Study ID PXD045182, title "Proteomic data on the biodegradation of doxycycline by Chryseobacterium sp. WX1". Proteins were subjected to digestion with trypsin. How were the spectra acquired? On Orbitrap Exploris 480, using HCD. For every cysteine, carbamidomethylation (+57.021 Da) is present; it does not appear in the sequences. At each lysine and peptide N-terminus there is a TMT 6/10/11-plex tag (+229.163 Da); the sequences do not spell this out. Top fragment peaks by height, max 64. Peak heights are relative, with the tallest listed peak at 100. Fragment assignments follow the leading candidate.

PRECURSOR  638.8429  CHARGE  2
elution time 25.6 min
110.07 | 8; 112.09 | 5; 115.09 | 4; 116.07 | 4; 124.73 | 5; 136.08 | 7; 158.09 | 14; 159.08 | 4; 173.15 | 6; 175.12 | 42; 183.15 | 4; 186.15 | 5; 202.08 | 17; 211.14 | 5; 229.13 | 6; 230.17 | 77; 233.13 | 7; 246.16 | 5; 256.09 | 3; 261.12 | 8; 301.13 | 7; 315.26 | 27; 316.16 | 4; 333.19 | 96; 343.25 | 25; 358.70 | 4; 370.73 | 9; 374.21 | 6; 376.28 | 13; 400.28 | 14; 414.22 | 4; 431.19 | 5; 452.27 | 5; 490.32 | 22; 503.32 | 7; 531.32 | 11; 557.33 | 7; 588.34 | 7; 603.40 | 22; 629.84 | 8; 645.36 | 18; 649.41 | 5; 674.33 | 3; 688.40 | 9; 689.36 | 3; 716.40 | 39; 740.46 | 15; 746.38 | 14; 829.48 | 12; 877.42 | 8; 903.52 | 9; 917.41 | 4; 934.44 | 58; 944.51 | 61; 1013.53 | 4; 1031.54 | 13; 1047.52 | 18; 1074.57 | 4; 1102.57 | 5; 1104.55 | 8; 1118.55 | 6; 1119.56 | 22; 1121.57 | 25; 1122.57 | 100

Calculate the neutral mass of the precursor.
Computed: 1275.671 Da. Method: (m/z − 1.00728) × 2.

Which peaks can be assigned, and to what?
175.12 [y1 +R]; 246.16 [y2 +A]; 333.19 [y3 +S]; 689.36 [y7]; 746.38 [y8 +G]; 877.42 [y9 +M]; 934.44 [y10 +G]; 343.25 [b1 +I]; 400.28 [b2 +G]; 531.32 [b3 +M]; 588.34 [b4 +G]; 645.36 [b5 +G]; 716.40 [b6 +A]; 829.48 [b7 +L]; 944.51 [b8 +D]; 1031.54 [b9 +S]; 1102.57 [b10 +A]; 158.09 [y1-NH3]; 229.13 [y2-NH3]; 316.16 [y3-NH3]; 431.19 [y4-NH3]; 917.41 [y10-NH3]; 1013.53 [b9-H2O]; 315.26 [a1]; 503.32 [a3]; 688.40 [a6]; 1074.57 [a10]; 629.84 [precursor-H2O^2+]; 159.08 [internal SA]; 112.09 [imm. R-NH3]; 230.17 [intact tag]

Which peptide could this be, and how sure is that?
IGMGGALDSAR, 90%